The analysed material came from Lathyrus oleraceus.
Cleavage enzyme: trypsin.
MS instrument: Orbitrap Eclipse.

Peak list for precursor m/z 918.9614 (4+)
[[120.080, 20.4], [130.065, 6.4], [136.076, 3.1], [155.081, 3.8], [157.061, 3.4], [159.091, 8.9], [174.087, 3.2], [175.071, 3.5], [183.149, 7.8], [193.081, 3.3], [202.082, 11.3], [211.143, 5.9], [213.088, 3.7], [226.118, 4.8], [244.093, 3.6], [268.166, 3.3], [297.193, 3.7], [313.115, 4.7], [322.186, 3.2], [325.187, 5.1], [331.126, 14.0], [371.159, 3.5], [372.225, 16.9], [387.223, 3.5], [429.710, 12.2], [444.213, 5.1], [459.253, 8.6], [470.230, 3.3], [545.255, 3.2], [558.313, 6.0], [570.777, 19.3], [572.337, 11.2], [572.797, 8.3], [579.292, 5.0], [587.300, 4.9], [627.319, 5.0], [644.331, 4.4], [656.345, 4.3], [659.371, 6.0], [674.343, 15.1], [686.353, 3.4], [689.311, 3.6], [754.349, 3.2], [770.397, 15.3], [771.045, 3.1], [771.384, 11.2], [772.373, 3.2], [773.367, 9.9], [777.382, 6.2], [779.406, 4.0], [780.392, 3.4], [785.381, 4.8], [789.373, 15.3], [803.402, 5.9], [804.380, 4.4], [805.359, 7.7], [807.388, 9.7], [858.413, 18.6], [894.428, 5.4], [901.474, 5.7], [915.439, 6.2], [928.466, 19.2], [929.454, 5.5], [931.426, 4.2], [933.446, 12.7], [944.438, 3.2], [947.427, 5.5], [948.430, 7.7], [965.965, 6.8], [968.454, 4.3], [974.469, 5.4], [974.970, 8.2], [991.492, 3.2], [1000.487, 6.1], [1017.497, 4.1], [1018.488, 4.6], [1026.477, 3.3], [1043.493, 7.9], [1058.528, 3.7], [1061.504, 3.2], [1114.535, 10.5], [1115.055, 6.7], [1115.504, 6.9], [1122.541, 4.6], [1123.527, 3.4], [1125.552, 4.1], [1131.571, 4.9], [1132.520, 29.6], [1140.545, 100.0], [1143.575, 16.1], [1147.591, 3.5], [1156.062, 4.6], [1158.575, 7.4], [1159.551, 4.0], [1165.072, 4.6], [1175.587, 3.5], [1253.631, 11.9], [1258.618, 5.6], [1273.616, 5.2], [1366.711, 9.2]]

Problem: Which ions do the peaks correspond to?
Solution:
| m/z | ion |
|---|---|
| 1140.545 | y10 |
| 1132.520 | b10 |
| 120.080 | imm(F) |
| 570.777 | y10^2+ |
| 928.466 | y8 |
| 770.397 | y6 |
| 331.126 | b3 |
| 1253.631 | y11 |
| 202.082 | b2 |
| 1366.711 | y12 |
| 459.253 | y3 |
| 1043.493 | y9 |
| 183.149 | internal-LP-CO |
| 558.313 | y4 |
| 211.143 | internal-LP |
| 894.428 | b17^2+ |
| 444.213 | b4 |
| 627.319 | y11^2+ |
| 785.381 | b15^2+ |
| 313.115 | b3-H2O |
| 1122.541 | y10-H2O |
| 1017.497 | b19^2+ |
| 213.088 | internal-PD |
| 387.223 | internal-SSVL |
| 371.159 | internal-PDGT |
| 175.071 | internal-SS |
| 157.061 | internal-SS-H2O |
| 1123.527 | y10-NH3 |
| 174.087 | a2 |
| 545.255 | b5 |
| 322.186 | y2 |

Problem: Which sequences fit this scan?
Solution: NSEITESNKEPPSVGFAFVSSVLLPDGTPDVHFR
Reliability: 99%

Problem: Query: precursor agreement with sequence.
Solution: With a calculated m/z of 918.9600, the error comes to +1.6 ppm.

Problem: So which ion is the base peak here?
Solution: The identity of the m/z 1140.545 peak is y10: the last 10 residues (PDGTPDVHFR), charge 1+.

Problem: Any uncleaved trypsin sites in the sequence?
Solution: It contains 1, located after K9.